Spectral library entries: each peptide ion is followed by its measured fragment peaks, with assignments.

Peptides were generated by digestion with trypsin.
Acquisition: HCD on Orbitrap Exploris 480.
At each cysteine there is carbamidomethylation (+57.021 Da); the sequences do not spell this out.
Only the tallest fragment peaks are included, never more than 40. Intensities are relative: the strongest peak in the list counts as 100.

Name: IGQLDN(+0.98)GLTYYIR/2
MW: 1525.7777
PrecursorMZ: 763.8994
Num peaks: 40
101.071 56 immonium Q
102.055 8
129.102 6
169.060 7
171.112 13 b2
175.119 18 y1
186.087 30 int(GQ)
188.139 9
214.154 8
247.107 7
271.176 12 a3
275.102 9
288.203 8 y2
299.171 86 b3
367.234 6
384.261 7 a4
404.145 21
412.256 7 b4
414.198 6 int(GQLD)
451.266 16 y3
475.181 11
527.282 8 b5
584.377 26
589.224 10
614.328 16 y4
669.838 12 y11-H2O++
695.409 7
702.308 19
713.420 18
715.376 28 y5
755.393 8
826.503 33
828.463 12 y6
885.482 41 y7
939.583 9
1000.509 69 y8
1053.631 6
1115.537 100 y9
1228.621 53 y10
1413.703 14 y12
Certainty: very high, 99%

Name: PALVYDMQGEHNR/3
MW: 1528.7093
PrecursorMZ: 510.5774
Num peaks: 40
101.071 9 immonium Q
104.053 22 immonium M
120.081 12
129.102 21
136.076 18 immonium Y
141.102 28 a2
143.118 13
147.113 11
157.061 10
169.097 36 b2
175.072 12
175.119 16 y1
185.129 9
185.164 13
203.066 39
203.103 19
231.097 12
244.093 8
274.103 55
282.181 13 b3
327.167 11
426.221 9 y3
448.232 11
492.245 10
519.267 37
575.241 19 y9++
612.283 31 y5
624.775 10 y10++
648.309 100
650.325 11
659.340 9 b6
707.838 15
740.344 15 y6
747.379 35
788.426 14
789.428 22
818.416 32
871.380 10 y7
986.413 14 y8
1149.474 16 y9
Certainty: very high, 99%

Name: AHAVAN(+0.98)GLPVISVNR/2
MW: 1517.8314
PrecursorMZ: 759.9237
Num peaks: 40
110.071 10 immonium H
120.081 6
129.102 11
136.076 5
147.113 9
166.061 7
169.133 7 int(PV-CO)
175.119 10 y1
181.109 12 a2
192.077 16
197.128 5 int(PV)
209.103 100 b2
244.165 11
280.140 93 b3
290.150 5
336.167 5
351.218 11
379.209 43 b4
403.235 10
450.246 23 b5
475.261 9 y4
565.273 8 b6
588.353 5
622.296 5 b7
660.306 8
686.357 5
724.405 16 y14++
735.379 10 b8
741.414 6
742.405 24
750.910 13
784.468 31 y7
802.333 7
897.562 5
954.573 45 y9
1029.450 5
1069.600 58 y10
1140.637 83 y11
1239.706 43 y12
1310.743 64 y13
Certainty: very high, 99%